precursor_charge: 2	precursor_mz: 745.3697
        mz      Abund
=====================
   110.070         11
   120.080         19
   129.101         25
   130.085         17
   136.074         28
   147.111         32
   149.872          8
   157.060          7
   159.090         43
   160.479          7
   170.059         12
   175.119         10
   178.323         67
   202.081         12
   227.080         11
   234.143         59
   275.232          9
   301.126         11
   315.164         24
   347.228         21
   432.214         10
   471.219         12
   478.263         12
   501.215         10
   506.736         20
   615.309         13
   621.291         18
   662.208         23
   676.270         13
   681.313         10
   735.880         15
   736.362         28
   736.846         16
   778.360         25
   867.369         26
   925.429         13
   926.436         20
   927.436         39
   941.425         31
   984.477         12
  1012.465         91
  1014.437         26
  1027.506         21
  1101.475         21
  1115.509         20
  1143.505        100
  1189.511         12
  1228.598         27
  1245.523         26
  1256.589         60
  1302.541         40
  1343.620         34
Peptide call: RSELEYYAMLSK
Confidence in the match: 99%
Mods: none
Molecular formula: C66H104N16O21S
Matched intensity: 53%
Precursor neutral mass: 1488.725 Da
Residues whose order the peaks leave open: R1-E5
What each peak is: 1143.51 b9 | 1012.47 b8 | 1256.59 b10 | 234.14 y2 | 1343.62 b11 | 147.11 y1 | 941.43 b7 | 136.07 immonium Y | 736.36 parent-H2O++ | 1228.60 y10-H2O | 778.36 b6 | 129.10 y1-H2O | 347.23 y3 | 506.74 b8++ | 1115.51 a9 | 130.09 y1-NH3 | 736.85 parent-NH3++ | 615.31 b5 | 471.22 b7++ | 478.26 y4

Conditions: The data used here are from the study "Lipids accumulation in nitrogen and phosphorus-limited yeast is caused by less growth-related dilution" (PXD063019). Organisms in this study: Yarrowia lipolytica and Rhodotorula toruloides. Recorded for this sample: strain: IFO0880; material: cells; method: label-free data-dependent acquisition, Orbitrap Fusion Lumos. The proteins had been digested by trypsin. Which fragmentation method? HCD.